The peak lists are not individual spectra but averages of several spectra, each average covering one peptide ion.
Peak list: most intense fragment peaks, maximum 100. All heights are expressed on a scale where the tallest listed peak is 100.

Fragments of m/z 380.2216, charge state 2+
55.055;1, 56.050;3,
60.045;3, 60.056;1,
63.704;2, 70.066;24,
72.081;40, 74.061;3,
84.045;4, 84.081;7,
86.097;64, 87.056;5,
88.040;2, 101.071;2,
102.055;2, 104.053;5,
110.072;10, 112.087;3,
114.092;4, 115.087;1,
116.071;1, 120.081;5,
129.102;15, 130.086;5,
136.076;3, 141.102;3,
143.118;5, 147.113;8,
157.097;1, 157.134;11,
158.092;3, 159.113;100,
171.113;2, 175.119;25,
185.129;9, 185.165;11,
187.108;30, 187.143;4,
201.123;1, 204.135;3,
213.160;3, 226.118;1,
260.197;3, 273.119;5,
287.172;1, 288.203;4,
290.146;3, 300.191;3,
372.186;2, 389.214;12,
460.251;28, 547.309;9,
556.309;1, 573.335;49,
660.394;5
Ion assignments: y1 +R 175.119, y2 +D 290.146, y3 +V 389.214, y4 +A 460.251, y5 +L 573.335, y5(2+) 287.172, b2 +SV 187.108, b3 +L 300.191, y1-NH3 158.092, y2-NH3 273.119, y3-NH3 372.186, y5-NH3 556.309, a1 60.045, a2 159.113, internal AV-CO 143.118, internal LA-CO 157.134, internal AV 171.113, internal LA 185.129, internal VL-CO 185.165, internal VL 213.160, immonium V 72.081, immonium L/I 86.097, immonium D 88.040, immonium R-NH3 112.087
Peptide: SVLAVDR
Certainty: 99%
Modified residues: none; Molecular formula: C32H58N10O11; Share of listed intensity explained: 74%; Protein match: ATP-dependent dethiobiotin synthetase BioD 2 (bioD2, P0A6E9); Position in protein: 222-228

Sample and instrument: The origin of the sample is Escherichia coli. The fragments were produced by HCD.